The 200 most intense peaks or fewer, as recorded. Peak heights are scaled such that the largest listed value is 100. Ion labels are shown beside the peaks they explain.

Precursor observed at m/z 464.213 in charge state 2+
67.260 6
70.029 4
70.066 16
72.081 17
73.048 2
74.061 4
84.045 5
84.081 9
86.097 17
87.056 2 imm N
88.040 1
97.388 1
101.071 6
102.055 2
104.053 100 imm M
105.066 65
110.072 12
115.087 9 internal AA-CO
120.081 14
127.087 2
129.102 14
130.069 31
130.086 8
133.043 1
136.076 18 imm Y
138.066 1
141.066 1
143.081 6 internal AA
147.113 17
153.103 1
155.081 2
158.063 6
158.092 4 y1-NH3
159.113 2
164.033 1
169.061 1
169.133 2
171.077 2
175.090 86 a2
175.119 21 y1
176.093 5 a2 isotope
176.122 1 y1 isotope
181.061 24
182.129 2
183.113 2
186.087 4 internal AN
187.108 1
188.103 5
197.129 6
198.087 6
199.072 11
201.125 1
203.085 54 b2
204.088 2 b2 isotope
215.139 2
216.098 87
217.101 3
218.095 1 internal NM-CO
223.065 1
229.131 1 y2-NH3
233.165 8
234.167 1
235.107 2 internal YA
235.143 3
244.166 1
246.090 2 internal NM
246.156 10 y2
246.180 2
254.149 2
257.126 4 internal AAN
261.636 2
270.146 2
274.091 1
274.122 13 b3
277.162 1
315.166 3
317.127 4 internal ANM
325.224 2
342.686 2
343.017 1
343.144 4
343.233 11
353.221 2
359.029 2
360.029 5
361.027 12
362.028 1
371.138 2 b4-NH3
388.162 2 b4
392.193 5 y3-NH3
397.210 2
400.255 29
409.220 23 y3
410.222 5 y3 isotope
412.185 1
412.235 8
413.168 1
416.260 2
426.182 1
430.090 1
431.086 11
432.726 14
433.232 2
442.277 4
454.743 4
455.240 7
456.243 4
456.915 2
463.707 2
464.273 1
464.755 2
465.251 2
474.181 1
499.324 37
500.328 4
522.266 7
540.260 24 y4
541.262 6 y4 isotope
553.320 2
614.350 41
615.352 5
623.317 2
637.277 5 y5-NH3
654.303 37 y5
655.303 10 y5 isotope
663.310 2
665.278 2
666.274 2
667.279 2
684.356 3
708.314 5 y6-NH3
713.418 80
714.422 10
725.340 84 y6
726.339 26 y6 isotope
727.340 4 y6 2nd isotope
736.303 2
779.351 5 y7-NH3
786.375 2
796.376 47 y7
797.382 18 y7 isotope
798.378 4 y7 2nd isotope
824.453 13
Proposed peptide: MAANMYAR
Probability: 99%
Molecular formula: C38H62N12O11S2
Calculated monoisotopic mass: 926.4102 Da
Intensity explained: 45%
Backbone bonds with an ion: 7 of 7
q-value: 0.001
Protein match: Coatomer subunit beta (NEZAVI_LOCUS3390, A0A9P0H072)
Organism: Nezara viridula
Specificity: one end was not made by the enzyme

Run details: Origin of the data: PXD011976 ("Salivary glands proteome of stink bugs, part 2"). Sample origin: Nezara viridula. Conditions of this sample: material: salivary glands; sex and stage: mature female; extract: soluble protein extract, trypsin digest. Enzymatic digestion was performed using trypsin. Measured on Q Exactive Plus.